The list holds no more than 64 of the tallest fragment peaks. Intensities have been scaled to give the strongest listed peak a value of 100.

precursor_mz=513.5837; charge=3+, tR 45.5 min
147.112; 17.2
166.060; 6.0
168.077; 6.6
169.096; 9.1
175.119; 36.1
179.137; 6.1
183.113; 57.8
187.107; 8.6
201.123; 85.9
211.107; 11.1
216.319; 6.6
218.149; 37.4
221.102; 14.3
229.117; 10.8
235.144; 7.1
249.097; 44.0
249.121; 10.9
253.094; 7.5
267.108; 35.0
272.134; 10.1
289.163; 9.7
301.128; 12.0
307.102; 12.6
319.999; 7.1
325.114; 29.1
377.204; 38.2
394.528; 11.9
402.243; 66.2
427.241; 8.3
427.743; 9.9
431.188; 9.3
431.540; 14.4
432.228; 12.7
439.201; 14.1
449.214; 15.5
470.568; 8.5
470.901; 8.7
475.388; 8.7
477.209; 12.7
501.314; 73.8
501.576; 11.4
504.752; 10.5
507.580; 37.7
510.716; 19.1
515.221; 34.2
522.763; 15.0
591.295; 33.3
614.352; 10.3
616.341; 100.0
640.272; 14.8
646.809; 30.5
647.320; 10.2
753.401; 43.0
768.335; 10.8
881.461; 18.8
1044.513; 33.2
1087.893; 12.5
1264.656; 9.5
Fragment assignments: 175.119 y1; 201.123 a2; 211.107 b2-H2O; 229.117 b2; 249.097 internal-EH-H2O; 253.094 internal-HD; 267.108 internal-EH; 272.134 y2-NH3; 289.163 y2; 301.128 internal-HY; 377.204 y6^2+; 394.528 y9^3+; 402.243 y3; 432.228 y7-H2O^2+; 470.568 y11^3+; 470.901 y11^3+ 13C; 477.209 b4-H2O; 501.314 y4; 507.580 precursor-H2O^3+; 510.716 b8-H2O^2+; 522.763 y8^2+; 591.295 y9^2+; 616.341 y5; 640.272 b5-H2O; 646.809 y10-H2O^2+; 753.401 y6; 768.335 b6-H2O; 881.461 y7; 1044.513 y8
Leading candidate: EVEHYQHDVLNR, probability 99%
Chemical formula: C66H99N21O22
Calculated monoisotopic mass: 1537.7274 Da
Precursor error: +1.2 ppm
Share of listed intensity explained: 67%
Bond coverage: 11 of 11
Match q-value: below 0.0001
Residues the ladder does not order: none

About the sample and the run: Sample conditions: organism: Bdellovibrio bacteriovorus; material: cells; extract: whole cell extract; method: Q Exactive, HCD, 120 min gradient. Cleavage enzyme: trypsin. The method of fragmentation was HCD.